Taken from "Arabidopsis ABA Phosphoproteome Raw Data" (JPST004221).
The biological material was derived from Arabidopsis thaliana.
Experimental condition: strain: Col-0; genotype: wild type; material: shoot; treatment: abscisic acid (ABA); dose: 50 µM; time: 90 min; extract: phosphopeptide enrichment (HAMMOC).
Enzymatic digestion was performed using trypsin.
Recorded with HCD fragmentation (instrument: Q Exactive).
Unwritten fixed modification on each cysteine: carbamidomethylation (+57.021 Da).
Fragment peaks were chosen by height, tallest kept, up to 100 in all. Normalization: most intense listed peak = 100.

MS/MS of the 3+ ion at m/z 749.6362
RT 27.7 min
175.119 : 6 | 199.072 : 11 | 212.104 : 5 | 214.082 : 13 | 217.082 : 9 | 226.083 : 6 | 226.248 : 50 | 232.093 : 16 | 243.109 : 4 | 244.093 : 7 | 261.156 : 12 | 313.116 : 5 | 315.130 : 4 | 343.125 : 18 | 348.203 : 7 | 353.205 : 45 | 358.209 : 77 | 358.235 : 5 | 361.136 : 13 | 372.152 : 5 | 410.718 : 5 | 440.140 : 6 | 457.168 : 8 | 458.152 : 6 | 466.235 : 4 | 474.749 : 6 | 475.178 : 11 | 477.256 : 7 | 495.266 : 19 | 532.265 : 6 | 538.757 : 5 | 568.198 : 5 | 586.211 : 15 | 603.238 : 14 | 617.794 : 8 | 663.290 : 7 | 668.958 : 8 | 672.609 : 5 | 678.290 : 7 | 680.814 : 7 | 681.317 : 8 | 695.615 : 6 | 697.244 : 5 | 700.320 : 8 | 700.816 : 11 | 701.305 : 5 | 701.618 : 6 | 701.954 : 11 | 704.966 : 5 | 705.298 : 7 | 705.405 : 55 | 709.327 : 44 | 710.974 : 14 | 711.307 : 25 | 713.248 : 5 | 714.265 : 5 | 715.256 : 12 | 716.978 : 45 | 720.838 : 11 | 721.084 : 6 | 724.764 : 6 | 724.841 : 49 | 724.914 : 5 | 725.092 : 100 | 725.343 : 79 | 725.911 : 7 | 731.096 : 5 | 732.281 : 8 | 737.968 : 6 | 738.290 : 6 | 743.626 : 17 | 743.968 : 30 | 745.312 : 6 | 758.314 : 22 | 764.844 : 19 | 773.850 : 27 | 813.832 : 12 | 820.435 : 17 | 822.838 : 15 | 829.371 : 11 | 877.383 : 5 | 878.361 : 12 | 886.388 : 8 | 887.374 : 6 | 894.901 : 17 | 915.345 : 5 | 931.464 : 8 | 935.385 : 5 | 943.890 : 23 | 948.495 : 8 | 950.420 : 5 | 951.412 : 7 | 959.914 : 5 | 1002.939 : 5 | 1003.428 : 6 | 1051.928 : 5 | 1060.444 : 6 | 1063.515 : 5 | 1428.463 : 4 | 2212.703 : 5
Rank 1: SGSENQEGGS(+79.97)GNDQDPLHPNK
Confidence: 99%
PTMs: phosphorylation on S10
Molecular formula: C85H132N29O41P
Mass error: -0.2 ppm
Share of listed intensity explained: 58%
Precursor neutral mass: 2245.887 Da
Order taken from the database: S1-G2, G8-S10, G11-N12, P16-L17, N20-K21
Ions assigned: 199.072 [internal-SE-18]; 212.104 [internal-PN]; 214.082 [b3-18]; 217.082 [internal-SE]; 226.083 [internal-EN-18]; 232.093 [b3]; 243.109 [internal-NQ]; 244.093 [internal-EN]; 261.156 [y2]; 315.130 [internal-QEG]; 343.125 [b4-18]; 348.203 [internal-PLH]; 353.205 [y6^2]; 358.209 [y3]; 361.136 [b4]; 372.152 [internal-ENQ]; 410.718 [y7^2]; 457.168 [b5-18]; 458.152 [b5-17]; 466.235 [y8-17^2]; 474.749 [y8^2]; 475.178 [b5]; 477.256 [y4-18]; 495.266 [y4]; 532.265 [y9^2]; 586.211 [b6-17]; 603.238 [b6]; 617.794 [y11^2]; 672.609 [y18^3]; 680.814 [y13-98^2]; 681.317 [y13-98^2 isotope]; 701.618 [y19^3]; 701.954 [y19^3 isotope]; 705.405 [y6]; 709.327 [y14-98^2]; 714.265 [b7-18]; 715.256 [b7-17]; 716.978 [p-98^3]; 732.281 [b7]; 743.626 [p-18^3]; 743.968 [p-17^3]; 758.314 [y14^2]; 773.850 [y15-98^2]; 813.832 [y15-18^2]; 820.435 [y7]; 822.838 [y15^2]; 878.361 [y16-17^2]; 894.901 [y17-98^2]; 915.345 [b10-98]; 931.464 [y8-17]; 935.385 [y17-17^2]; 943.890 [y17^2]; 948.495 [y8]; 1002.939 [y19-98^2]; 1051.928 [y19^2]; 1063.515 [y9]